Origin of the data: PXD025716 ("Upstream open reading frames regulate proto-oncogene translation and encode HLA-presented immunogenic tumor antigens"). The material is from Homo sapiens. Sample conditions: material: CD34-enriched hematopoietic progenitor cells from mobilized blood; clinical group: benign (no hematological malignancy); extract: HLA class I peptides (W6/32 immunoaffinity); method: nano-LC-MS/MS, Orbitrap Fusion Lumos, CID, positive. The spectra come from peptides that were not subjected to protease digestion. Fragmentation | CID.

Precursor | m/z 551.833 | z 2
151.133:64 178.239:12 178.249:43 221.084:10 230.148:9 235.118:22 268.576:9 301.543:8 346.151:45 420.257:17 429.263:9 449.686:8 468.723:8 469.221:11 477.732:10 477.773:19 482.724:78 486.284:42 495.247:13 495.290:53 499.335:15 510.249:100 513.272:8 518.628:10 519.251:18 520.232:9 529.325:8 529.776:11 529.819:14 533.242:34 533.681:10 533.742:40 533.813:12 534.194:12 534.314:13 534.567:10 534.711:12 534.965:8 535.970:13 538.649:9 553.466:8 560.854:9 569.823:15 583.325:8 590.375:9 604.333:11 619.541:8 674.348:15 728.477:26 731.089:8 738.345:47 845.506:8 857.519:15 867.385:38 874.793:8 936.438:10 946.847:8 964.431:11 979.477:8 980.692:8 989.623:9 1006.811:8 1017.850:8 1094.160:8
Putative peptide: TRLKTKENL
How sure: strong, 90%
Mods: none
Chemical formula: C47H87N15O15
Theoretical neutral mass: 1101.6506 Da
Cleavages seen: 5 of 8
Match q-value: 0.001
Precursor neutral mass: 1101.651 Da
Stretches of unproven order: T1-R2, L3-K4, T5-K6
Fragment assignments: 420.257 b7-H2O++, 429.263 b7++, 477.773 b8-NH3++, 486.284 b8++, 499.335 b4, 604.333 y5, 728.477 b6, 845.506 y7, 857.519 b7